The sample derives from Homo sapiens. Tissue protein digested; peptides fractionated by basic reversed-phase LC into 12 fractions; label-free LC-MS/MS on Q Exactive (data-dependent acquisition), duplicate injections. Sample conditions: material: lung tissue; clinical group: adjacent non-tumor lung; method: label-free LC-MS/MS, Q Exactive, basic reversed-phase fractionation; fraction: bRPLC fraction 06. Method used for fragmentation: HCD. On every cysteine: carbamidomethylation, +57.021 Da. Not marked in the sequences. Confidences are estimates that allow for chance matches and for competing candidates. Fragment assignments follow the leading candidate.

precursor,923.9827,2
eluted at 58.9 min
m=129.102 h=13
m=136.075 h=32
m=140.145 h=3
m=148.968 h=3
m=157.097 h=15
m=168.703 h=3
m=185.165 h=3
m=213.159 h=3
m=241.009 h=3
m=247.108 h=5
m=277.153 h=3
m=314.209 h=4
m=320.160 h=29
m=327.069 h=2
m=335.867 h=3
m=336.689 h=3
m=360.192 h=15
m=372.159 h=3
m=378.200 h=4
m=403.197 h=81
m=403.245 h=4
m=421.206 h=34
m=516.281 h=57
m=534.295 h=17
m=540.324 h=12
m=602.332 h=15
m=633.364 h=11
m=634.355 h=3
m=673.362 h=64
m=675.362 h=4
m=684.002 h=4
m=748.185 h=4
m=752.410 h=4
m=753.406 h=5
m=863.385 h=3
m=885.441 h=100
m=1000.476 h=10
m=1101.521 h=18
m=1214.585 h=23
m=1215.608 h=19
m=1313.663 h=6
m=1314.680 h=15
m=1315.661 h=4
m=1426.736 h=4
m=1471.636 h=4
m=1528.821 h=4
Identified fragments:
602.332	y5
673.362	y6 +A
885.441	y8 +PD
1000.476	y9 +D
1101.521	y10 +T
1214.585	y11 +L
1313.663	y12 +V
1426.736	y13 +L
157.097	b1 +[+43.0058]-L
320.160	b2 +Y
421.206	b3 +T
534.295	b4 +L
633.364	b5 +V
403.197	b3-H2O
516.281	b4-H2O
129.102	a1
185.165	int. LV-CO
213.159	int. LV
314.209	int. TLV
360.192	int. YTL-H2O
378.200	int. YTL
136.075	immonium Y
Peptide: [+43.0058]-LYTLVLTDPDAPSRKD (0.99)
Formula: C81H131N21O28 | Monoisotopic mass: 1845.9472 Da | Precursor error: +2.0 ppm | Intensity explained: 83% | Backbone bonds with an ion: 10 of 15 | From protein: Phosphatidylethanolamine-binding protein 1 (PEBP1, P30086) | Taxon: Homo sapiens | Stretches of unproven order: P9-D10, P12-D16